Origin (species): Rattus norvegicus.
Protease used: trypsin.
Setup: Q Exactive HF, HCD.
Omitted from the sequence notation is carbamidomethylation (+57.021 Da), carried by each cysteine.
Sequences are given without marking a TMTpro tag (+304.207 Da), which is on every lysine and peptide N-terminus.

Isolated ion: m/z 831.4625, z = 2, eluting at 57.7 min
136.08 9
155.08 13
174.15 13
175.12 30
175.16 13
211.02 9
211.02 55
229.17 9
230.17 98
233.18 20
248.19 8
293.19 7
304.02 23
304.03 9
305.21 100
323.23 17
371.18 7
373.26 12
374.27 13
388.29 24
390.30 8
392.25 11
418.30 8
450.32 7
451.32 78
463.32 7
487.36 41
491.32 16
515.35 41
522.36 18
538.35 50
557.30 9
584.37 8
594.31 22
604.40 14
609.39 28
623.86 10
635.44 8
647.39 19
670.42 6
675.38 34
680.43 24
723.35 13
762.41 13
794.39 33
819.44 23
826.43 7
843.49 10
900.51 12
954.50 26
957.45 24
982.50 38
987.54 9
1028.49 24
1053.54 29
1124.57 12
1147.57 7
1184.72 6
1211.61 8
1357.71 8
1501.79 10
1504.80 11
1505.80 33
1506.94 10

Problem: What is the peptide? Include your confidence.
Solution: PLCSGYAASK
Estimated probability: 99%
Other possibilities: none in contention

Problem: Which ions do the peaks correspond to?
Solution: 305.21 -> intact tag; 451.32 -> y1; 538.35 -> y2; 487.36 -> a2; 515.35 -> b2; 982.50 -> b6; 675.38 -> b3; 1053.54 -> b7; 609.39 -> y3; 954.50 -> a6; 680.43 -> y4; 819.44 -> b5; 647.39 -> a3; 374.27 -> a1; 762.41 -> b4; 900.51 -> y6; 1124.57 -> b8; 843.49 -> y5; 987.54 -> y7; 136.08 -> Y immonium; 1211.61 -> b9; 1147.57 -> y8

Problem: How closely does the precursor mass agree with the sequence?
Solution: The error is 0.0 ppm relative to the theoretical m/z of 831.4625.

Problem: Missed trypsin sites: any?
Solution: None present.